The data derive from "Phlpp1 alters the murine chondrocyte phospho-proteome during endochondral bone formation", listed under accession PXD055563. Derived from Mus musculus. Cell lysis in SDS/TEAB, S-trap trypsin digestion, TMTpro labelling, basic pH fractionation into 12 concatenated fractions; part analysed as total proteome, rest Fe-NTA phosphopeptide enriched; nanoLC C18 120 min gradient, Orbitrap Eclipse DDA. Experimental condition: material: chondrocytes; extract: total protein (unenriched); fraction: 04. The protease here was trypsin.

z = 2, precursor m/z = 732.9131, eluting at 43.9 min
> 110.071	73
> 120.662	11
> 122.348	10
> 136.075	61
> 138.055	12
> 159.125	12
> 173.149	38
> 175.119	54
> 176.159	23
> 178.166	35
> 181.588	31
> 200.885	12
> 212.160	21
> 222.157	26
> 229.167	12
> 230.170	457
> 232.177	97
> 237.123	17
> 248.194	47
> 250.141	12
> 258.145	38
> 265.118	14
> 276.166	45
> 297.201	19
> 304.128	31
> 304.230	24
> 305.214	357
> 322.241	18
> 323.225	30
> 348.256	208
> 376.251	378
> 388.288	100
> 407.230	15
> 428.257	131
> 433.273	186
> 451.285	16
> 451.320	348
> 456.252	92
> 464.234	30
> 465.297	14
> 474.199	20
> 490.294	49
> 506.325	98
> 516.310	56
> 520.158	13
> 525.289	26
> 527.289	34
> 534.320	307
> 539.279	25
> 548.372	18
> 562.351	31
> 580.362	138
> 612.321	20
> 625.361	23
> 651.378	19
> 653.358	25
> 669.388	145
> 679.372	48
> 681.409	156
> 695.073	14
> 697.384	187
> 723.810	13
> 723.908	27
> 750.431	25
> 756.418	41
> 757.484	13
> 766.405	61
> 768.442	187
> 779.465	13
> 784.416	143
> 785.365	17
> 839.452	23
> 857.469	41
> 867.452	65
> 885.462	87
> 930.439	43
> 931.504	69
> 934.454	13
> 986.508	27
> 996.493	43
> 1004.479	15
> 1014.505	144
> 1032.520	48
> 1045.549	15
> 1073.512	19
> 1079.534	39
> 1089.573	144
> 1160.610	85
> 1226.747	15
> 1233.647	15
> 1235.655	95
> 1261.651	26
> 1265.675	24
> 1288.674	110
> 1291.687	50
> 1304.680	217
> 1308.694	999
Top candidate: [+304.2071]-AGTYSTEK[+304.2071]
Match confidence: 99%
Modifications: a TMTpro tag on the N-terminus and a TMTpro tag on K8
Elemental formula: C52[13C]14H107N11[15N]4O21
Error: -0.0 ppm
Intensity explained: 50%
Bonds covered: 7 of 7
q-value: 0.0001
Protein: Neuroguidin (Ngdn, Q9DB96)
Precursor neutral mass: 1463.812 Da
Residues whose order the peaks leave open: none
Annotated peaks:
- imm Y, 136.075
- int. TY-CO, 237.123
- int. TY, 265.118
- tag ion, 305.214
- a1, 348.256
- b1, 376.251
- b2, 433.273
- y1, 451.320
- a3, 506.325
- b3-H2O, 516.310
- b3, 534.320
- y2-H2O, 562.351
- y2, 580.362
- a4, 669.388
- b4-H2O, 679.372
- y3, 681.409
- b4, 697.384
- precursor-H2O²⁺, 723.908
- y4-H2O, 750.431
- a5, 756.418
- b5-H2O, 766.405
- y4, 768.442
- b5, 784.416
- a6, 857.469
- b6-H2O, 867.452
- b6, 885.462
- y5, 931.504
- a7, 986.508
- b7-H2O, 996.493
- b7, 1014.505
- y7, 1089.573